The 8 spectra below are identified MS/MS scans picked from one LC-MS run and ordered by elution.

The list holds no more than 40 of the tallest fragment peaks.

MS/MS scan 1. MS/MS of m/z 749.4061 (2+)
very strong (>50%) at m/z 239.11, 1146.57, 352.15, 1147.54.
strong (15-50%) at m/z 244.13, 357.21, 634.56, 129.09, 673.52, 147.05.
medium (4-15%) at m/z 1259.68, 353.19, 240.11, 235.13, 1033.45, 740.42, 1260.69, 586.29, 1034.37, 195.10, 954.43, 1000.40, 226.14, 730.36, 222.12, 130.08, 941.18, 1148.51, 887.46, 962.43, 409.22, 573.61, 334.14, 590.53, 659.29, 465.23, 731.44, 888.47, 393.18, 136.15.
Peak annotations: y(1) = 147.05 | y(6) = 659.29 | y(7) = 730.36 | y(11) = 1146.57 | y(12) = 1259.68 | b(2) = 239.11 | b(3) = 352.15 | y(1)-H2O = 129.09 | b(3)-H2O = 334.14 | precursor-H2O(2+) = 740.42 | imm(Y) = 136.15 | b(3) iso1 = 353.19 | y(11) iso1 = 1147.54 | y(12) iso1 = 1260.69
Sequence: THLPGYVAQAAELK
Chance of being right: 90%

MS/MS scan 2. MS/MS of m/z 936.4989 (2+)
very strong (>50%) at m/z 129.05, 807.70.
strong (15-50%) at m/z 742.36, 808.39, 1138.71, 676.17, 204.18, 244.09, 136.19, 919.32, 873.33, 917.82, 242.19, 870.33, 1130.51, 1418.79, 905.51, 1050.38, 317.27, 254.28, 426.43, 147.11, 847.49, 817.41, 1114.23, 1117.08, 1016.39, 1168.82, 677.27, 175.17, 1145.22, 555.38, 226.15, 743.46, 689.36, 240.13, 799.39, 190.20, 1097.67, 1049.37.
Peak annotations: y(1) = 147.11 | y(2) = 204.18 | y(3) = 317.27 | y(7) = 742.36 | y(13) = 1418.79 | y(15)(2+) = 807.70 | b(5) = 555.38 | b(7) = 817.41 | b(9) = 1016.39 | b(10) = 1130.51 | y(1)-H2O = 129.05 | b(2)-H2O = 240.13 | b(7)-H2O = 799.39 | y(7) iso1 = 743.46
Sequence: KEPVTFDQANPSQILGK
Chance of being right: 99%

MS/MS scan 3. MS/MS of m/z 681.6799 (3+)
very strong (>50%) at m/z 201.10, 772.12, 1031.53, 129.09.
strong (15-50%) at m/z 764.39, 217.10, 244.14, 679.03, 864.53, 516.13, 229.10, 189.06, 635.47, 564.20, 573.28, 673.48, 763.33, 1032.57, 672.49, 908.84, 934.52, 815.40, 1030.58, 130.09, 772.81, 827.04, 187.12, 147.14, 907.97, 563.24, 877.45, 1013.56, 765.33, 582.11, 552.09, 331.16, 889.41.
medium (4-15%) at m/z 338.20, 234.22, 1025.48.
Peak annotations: y(1) = 147.14 | y(7) = 889.41 | y(11)(2+) = 635.47 | y(12)(2+) = 679.03 | y(14)(2+) = 772.12 | y(16)(2+) = 864.53 | y(17)(2+) = 907.97 | b(2) = 229.10 | y(1)-H2O = 129.09 | y(15)-H2O(2+) = 827.04 | a(2) = 201.10
Sequence: DLSGQGESPLGIRPEQMTK
Chance of being right: 90%

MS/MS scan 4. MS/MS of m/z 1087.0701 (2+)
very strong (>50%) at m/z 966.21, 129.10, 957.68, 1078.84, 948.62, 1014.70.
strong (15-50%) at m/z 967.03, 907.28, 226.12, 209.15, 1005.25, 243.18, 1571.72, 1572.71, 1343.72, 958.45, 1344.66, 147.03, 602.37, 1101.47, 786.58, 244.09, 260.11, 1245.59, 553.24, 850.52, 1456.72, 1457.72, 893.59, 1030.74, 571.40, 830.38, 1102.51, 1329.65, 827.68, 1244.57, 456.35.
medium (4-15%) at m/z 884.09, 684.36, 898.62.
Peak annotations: y(1) = 147.03 | y(2) = 260.11 | y(5) = 602.37 | y(7) = 830.38 | y(18)(2+) = 966.21 | b(2) = 243.18 | b(12) = 1244.57 | b(13) = 1343.72 | b(14) = 1456.72 | b(15) = 1571.72 | b(16)(2+) = 850.52 | b(17)(2+) = 907.28 | b(18)(2+) = 957.68 | y(1)-H2O = 129.10 | b(2)-NH3 = 226.12 | y(4)-H2O or a(5) = 456.35 | b(15)(2+) or y(14)-NH3(2+) = 786.58 | b(13) iso1 = 1344.66 | b(14) iso1 = 1457.72 | b(15) iso1 = 1572.71
Sequence: NKPSGTETNDSLVLDKLTLQ
Chance of being right: 90%

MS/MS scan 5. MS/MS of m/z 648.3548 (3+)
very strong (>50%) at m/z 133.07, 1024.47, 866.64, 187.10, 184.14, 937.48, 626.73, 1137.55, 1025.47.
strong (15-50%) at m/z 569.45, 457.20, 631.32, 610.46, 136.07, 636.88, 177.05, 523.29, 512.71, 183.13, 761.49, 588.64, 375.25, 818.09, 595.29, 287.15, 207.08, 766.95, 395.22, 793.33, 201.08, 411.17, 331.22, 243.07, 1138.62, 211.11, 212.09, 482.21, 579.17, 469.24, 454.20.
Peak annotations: y(3) = 395.22 | y(4) = 523.29 | y(8) = 937.48 | y(8)(2+) = 469.24 | y(9) = 1024.47 | y(9)(2+) = 512.71 | y(10) = 1137.55 | y(10)(2+) = 569.45 | y(14)(2+) = 761.49 | y(15)(2+) = 818.09 | y(16)(2+) = 866.64 | y(17)(3+) = 610.46 | a(2) = 184.14 | y(9) iso1 = 1025.47 | y(10) iso1 = 1138.62
Sequence: NPPLAEALLSGDLEKFTK
Chance of being right: 90%

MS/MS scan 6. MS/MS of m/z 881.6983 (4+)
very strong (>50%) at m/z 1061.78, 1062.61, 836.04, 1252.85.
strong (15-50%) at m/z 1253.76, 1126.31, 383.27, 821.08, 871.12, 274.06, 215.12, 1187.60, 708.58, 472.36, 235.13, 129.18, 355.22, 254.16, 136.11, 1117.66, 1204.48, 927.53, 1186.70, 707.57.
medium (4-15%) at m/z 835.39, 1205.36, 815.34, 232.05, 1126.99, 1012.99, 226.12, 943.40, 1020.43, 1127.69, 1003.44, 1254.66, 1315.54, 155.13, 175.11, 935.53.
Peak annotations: y(1) = 175.11 | y(6) = 815.34 | y(9) = 1187.60 | y(10) = 1315.54 | y(17)(2+) = 1012.99 | y(18)(2+) = 1061.78 | y(19)(2+) = 1126.31 | y(21)(2+) = 1204.48 | y(22)(2+) = 1252.85 | b(2) = 215.12 | b(10) = 1020.43 | b(10)-NH3 = 1003.44 | y(13)(2+) or b(8) = 821.08
Sequence: ITFSGEADQAPGVEPGDIVLVLQEKDHEVFQR
Chance of being right: 90%

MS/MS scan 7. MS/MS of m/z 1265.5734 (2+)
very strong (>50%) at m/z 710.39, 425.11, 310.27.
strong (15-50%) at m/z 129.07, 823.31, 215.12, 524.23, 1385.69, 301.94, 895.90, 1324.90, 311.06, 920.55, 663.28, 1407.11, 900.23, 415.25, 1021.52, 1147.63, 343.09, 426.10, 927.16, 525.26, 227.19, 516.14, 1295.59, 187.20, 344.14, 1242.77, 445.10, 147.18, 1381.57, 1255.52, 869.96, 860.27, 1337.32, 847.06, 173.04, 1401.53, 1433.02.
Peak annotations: y(1) = 147.18 | y(2) = 310.27 | y(3) = 425.11 | y(4) = 524.23 | y(5) = 710.39 | y(6) = 823.31 | b(2) = 215.12 | y(1)-H2O = 129.07 | a(2) = 187.20 | a(4) = 415.25 | b(10) or y(9)-H2O = 1147.63 | y(3) iso1 = 426.10
Sequence: ITLDDAFQENCDENVLWVDYK
Chance of being right: 90%

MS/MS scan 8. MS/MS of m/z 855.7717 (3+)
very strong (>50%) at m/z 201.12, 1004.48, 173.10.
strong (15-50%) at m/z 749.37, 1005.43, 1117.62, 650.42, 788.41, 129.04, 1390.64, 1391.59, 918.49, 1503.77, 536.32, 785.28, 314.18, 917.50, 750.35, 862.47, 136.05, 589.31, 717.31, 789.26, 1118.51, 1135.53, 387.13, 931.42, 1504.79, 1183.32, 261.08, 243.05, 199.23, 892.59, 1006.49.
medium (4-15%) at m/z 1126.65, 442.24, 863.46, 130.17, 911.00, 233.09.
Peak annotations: y(5) = 589.31 | y(6) = 717.31 | y(7) = 788.41 | y(8) = 917.50 | y(9) = 1004.48 | y(10) = 1117.62 | y(13) = 1390.64 | y(14) = 1503.77 | y(20)(2+) = 1126.65 | y(21)(2+) = 1183.32 | b(2) = 201.12 | b(3) = 314.18 | y(1)-H2O = 129.04 | a(2) = 173.10 | imm(Y) = 136.05 | y(7) iso1 = 789.26 | y(9) iso1 = 1005.43 | y(10) iso1 = 1118.51 | y(13) iso1 = 1391.59 | y(14) iso1 = 1504.79
Sequence: SLIPYFQNVLGTDISEAQIEEAK
Chance of being right: 90%

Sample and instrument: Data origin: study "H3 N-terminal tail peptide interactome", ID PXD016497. Sample origin: Xenopus laevis. Experimental condition: material: egg extract; extract: biotinylated H3.3 N-terminal tail peptide pull-down, streptavidin beads. Digestion of the proteins employed trypsin. Recorded with HCD fragmentation (instrument: Orbitrap Fusion). Fragments were measured at unit resolution, so match them within 0.5 m/z.